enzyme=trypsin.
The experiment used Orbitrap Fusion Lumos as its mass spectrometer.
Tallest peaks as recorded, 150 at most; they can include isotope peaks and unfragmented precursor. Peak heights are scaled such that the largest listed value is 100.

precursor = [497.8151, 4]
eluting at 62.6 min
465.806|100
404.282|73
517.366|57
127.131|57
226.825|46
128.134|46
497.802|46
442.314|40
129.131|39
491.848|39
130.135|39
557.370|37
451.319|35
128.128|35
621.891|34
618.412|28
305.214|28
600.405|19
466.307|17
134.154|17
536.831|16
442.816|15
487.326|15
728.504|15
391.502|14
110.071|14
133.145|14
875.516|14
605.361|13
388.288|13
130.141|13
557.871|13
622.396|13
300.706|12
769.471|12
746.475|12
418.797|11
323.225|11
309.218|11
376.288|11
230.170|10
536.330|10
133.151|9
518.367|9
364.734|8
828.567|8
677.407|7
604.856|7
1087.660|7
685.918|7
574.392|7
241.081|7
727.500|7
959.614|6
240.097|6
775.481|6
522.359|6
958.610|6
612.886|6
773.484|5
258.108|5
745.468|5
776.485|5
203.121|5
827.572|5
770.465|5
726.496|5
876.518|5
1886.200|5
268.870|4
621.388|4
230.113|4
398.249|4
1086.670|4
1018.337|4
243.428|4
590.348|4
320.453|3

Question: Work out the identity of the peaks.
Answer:
451.319  y1 +K(+304.21)
442.314  y2^2+ +K(+304.21)
491.848  y3^2+ +V
557.370  y4^2+ +M
621.891  y5^2+ +E
685.918  y6^2+ +Q
404.282  b1 +(+304.21)-V
517.366  b2 +L
618.412  b3 +T
746.475  b4 +Q
875.516  b5 +E
769.471  b8^2+ +MVK(+304.21)
612.886  y5-H2O^2+
677.407  y6-NH3^2+
600.405  b3-H2O
376.288  a1
230.113  internal TQ
240.097  internal QE-H2O
258.108  internal QE
305.214  intact tag
127.131  reporter
128.128  reporter
128.134  reporter
129.131  reporter
130.135  reporter
130.141  reporter
133.145  reporter
133.151  reporter
134.154  reporter
442.816  y2^2+ M+1
518.367  b2 M+1
557.871  y4^2+ M+1
622.396  y5^2+ M+1
876.518  b5 M+1

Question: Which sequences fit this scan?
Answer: (+304.21)-VLTQEMVK(+304.21)K(+304.21)
Reliability: firm, 99%

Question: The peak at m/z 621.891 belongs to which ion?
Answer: You are looking at y5^2+ at m/z 621.891, which corresponds to the last 5 residues (EMVKK), charge 2+.

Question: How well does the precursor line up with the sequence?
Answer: We calculate m/z 497.8153, so the error is -0.4 ppm.

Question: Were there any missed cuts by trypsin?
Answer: 1 (after K8).

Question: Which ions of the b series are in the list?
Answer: b1, b2, b3, b4, b5 and b8.